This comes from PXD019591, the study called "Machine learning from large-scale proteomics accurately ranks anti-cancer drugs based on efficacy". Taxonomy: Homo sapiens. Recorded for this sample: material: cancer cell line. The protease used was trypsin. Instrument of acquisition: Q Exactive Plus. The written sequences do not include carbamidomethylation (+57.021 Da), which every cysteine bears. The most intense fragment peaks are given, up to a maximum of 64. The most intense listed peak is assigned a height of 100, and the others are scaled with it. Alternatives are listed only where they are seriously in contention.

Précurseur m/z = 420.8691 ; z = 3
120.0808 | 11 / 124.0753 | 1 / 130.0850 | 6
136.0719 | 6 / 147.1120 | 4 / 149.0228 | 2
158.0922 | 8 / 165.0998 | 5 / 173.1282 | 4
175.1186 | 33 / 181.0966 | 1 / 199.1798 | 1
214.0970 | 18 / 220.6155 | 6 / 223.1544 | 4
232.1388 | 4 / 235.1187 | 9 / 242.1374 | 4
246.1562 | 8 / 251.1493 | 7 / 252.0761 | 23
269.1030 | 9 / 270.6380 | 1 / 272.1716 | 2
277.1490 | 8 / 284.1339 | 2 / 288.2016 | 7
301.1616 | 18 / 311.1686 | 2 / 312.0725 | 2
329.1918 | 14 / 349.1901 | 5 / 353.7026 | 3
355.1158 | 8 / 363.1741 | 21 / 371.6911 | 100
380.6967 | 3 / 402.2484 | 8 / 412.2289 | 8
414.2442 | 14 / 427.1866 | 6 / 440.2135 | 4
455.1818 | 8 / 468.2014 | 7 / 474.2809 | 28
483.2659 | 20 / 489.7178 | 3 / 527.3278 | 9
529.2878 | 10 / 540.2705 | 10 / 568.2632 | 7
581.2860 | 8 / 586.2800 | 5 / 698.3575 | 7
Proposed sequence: GCHLLVAT[+79.9663]PGR (0.99)
Mods: phosphorylation on T8
Molecular formula: C50H86N17O17PS
Theoretical neutral mass: 1259.5846 Da
Mass error: +0.7 ppm
Backbone bonds with an ion: 6 of 10
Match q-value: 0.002
Measured neutral mass: 1259.585 Da
Identified fragments: 158.0922 is y1-NH3, 165.0998 is y3²⁺, 175.1186 is y1, 232.1388 is y2, 242.1374 is y5-H3PO4²⁺, 329.1918 is y3, 355.1158 is b3, 412.2289 is y4-H3PO4, 468.2014 is b4, 483.2659 is y5-H3PO4, 581.2860 is b5